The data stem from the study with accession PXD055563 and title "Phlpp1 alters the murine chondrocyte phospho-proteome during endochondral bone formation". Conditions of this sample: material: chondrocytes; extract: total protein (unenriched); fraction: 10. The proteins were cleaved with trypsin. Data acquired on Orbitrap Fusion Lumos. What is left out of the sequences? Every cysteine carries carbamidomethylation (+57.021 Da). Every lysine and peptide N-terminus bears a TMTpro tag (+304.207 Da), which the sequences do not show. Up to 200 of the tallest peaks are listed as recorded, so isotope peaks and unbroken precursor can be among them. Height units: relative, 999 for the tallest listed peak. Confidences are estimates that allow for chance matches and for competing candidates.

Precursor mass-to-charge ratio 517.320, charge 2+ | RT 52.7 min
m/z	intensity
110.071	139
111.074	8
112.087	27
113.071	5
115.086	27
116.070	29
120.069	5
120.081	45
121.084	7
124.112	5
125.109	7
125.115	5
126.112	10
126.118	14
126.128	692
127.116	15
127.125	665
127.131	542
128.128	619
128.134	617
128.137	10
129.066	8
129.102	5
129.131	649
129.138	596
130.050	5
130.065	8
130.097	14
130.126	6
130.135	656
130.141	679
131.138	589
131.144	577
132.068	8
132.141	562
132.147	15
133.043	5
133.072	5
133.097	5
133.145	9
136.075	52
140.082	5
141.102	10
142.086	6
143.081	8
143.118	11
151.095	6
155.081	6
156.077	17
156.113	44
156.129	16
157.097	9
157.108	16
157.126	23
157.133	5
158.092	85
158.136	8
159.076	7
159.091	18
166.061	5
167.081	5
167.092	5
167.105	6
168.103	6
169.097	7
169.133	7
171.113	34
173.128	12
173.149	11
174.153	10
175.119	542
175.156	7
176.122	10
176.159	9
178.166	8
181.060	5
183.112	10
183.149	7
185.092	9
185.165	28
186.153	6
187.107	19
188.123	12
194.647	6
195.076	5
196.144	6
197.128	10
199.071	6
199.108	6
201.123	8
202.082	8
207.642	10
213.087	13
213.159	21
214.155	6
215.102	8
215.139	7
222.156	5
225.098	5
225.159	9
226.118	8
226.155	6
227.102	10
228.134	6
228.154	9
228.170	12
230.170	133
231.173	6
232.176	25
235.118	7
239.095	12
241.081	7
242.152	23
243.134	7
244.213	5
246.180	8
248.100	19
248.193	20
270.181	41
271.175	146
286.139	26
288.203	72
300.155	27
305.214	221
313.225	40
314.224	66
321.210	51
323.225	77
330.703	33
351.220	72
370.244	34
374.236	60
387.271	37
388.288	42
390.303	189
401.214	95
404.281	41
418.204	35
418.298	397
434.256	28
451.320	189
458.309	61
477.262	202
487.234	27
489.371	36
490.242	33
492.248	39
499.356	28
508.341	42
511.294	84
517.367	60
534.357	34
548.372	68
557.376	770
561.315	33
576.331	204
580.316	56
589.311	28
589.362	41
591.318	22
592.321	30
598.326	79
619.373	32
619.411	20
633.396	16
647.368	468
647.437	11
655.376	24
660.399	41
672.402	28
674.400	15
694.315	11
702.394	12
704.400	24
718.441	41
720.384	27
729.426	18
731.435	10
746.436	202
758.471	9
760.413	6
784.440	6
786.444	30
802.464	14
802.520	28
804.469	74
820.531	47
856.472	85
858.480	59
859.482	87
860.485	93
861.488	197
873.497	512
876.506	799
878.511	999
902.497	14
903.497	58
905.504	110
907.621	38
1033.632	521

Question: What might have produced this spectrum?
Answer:
1. GDVAVIR	very strong

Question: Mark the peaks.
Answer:
* 112.087 = immonium R-NH3
* 126.118 = tag reporter
* 126.128 = tag reporter
* 127.125 = tag reporter
* 127.131 = tag reporter
* 128.128 = tag reporter
* 128.134 = tag reporter
* 128.137 = tag reporter
* 129.131 = tag reporter
* 129.138 = tag reporter
* 130.135 = tag reporter
* 130.141 = tag reporter
* 131.138 = tag reporter
* 131.144 = tag reporter
* 132.141 = tag reporter
* 132.147 = tag reporter
* 133.145 = tag reporter
* 157.108 = y1-H2O
* 158.092 = y1-NH3
* 175.119 = y1
* 176.122 = y1+i
* 270.181 = internal-VAV
* 271.175 = y2-NH3
* 286.139 = internal-DVA
* 288.203 = y2
* 305.214 = tag ion
* 370.244 = y3-NH3
* 387.271 = y3
* 458.309 = y4
* 477.262 = b2
* 557.376 = y5
* 576.331 = b3
* 619.373 = a4
* 647.368 = b4
* 655.376 = y6-NH3
* 672.402 = y6
* 718.441 = a5
* 746.436 = b5
* 1033.632 = precursor

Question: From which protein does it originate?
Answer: Trifunctional enzyme subunit alpha, mitochondrial (Hadha, Q8BMS1), residues 47 to 53.